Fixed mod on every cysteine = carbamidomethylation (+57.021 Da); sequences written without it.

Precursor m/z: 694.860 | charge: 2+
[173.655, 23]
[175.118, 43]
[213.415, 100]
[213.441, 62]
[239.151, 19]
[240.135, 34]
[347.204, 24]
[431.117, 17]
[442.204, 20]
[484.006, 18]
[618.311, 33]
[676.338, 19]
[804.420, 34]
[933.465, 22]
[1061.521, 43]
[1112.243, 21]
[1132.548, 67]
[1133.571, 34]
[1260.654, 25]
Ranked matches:
- KQAQESVAAEATR (confidence 0.99)
Molecular formula: C56H97N19O22; Bonds covered: 7 of 12; Protein match: Small ribosomal subunit protein uS2 (rpsB, P9WH39); Residues: 74-86; Observed mass: 1387.705 Da; Order not shown by the fragments: K1-Q2, S6-V7, A8-E10, A11-T12
Fragment ions:
ion	m/z
y1	175.118
b2-18	239.151
b2-17	240.135
y3	347.204
y6	618.311
y8	804.420
y9	933.465
y10	1061.521
y11	1132.548

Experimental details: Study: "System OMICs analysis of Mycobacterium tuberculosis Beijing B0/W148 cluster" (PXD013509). The sample was sourced from Mycobacterium tuberculosis. Proteins were cut into peptides with trypsin. The mass spectrometer used for acquisition was Q Exactive.